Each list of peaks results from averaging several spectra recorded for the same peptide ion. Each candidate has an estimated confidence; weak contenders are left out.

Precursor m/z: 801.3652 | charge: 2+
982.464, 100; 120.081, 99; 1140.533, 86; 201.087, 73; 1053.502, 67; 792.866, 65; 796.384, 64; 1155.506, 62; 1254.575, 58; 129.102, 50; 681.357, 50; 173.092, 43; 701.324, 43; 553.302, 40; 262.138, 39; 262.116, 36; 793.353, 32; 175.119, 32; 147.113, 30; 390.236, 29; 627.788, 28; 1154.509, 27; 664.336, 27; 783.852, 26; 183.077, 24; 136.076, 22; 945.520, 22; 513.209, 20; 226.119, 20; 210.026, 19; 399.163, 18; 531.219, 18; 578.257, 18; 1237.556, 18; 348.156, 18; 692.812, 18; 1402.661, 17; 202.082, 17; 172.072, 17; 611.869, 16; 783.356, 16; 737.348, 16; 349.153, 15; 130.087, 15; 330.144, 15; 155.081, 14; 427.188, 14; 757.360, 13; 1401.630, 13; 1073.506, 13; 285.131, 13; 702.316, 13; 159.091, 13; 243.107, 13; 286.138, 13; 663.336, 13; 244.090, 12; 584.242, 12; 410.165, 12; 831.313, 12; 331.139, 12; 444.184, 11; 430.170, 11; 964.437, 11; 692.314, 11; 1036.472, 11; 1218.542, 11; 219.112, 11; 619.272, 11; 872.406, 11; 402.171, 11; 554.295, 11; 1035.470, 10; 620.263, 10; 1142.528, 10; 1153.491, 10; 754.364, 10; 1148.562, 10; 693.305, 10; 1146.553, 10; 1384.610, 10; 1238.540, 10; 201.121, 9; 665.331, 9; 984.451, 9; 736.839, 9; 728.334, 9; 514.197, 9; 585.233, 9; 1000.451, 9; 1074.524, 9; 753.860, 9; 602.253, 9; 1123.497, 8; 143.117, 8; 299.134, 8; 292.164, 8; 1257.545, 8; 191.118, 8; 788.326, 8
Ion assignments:
  147.11 y1 +K
  262.14 y2 +D
  390.24 y3 +K
  553.30 y4 +Y
  681.36 y5 +Q
  796.38 y6 +D
  982.46 y7 +W
  1053.50 y8 +A
  1140.53 y9 +S
  1254.58 y10 +N
  627.79 y10++
  1401.63 y11 +F
  701.32 y11++
  736.84 y12++ +A
  201.09 b2 +EA
  348.16 b3 +F
  620.26 b6 +NSA
  129.10 y1-H2O
  130.09 y1-NH3
  663.34 y5-H2O
  664.34 y5-NH3
  1036.47 y8-NH3
  1123.50 y9-NH3
  1237.56 y10-NH3
  619.27 y10-NH3++
  1384.61 y11-NH3
  692.31 y11-H2O++
  692.81 y11-NH3++
  183.08 b2-H2O
  330.14 b3-H2O
  444.18 b4-H2O
  531.22 b5-H2O
  602.25 b6-H2O
  788.33 b7-H2O
  173.09 a2
  191.12 internal AF-CO
  202.08 internal NS
  219.11 internal AF
  244.09 internal DQ
  262.12 internal FN
  292.16 internal YK
  331.14 internal FNS-H2O
  349.15 internal FNS
  430.17 internal WDQ
  120.08 F immonium
  136.08 Y immonium
  159.09 W immonium
  665.33 y5-NH3 isotope
  693.31 y11-NH3++ isotope
  737.35 y12++ isotope
  1238.54 y10-NH3 isotope
Sequences that fit:
  EAFNSAWDQYKDK (confidence 99%)
Modifications: none; Calculated mass: 1600.7158 Da; Matched intensity: 64%; Organism: Escherichia coli

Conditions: Source organism: Escherichia coli. Precursors were fragmented using HCD.